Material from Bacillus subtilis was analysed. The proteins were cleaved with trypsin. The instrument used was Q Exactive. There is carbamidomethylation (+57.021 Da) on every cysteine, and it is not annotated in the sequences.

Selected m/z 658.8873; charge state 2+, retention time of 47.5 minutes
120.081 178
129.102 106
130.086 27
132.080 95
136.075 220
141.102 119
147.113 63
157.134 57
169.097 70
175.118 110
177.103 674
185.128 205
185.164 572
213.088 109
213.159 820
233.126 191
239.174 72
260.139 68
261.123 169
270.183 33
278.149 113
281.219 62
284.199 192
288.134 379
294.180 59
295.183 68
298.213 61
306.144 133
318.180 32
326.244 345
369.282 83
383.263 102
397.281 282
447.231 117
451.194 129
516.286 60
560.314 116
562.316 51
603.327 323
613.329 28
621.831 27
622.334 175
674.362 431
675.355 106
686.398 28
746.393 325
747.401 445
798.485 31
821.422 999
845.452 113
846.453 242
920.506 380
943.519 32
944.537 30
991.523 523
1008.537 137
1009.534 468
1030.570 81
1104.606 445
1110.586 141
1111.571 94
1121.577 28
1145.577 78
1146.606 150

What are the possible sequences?
- VIIAVFASNINR, 0.99

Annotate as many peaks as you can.
821.422 = y7; 213.159 = b2; 185.164 = a2; 991.523 = y9; 1104.606 = y10; 674.362 = y6; 920.506 = y8; 288.134 = FAS-H2O internal; 326.244 = b3; 603.327 = y5; 397.281 = b4; 185.128 = IA internal; 120.081 = immonium F; 306.144 = FAS internal; 175.118 = y1; 369.282 = a4; 298.213 = IIA internal; 516.286 = y4; 157.134 = IA-CO internal; 318.180 = AVF internal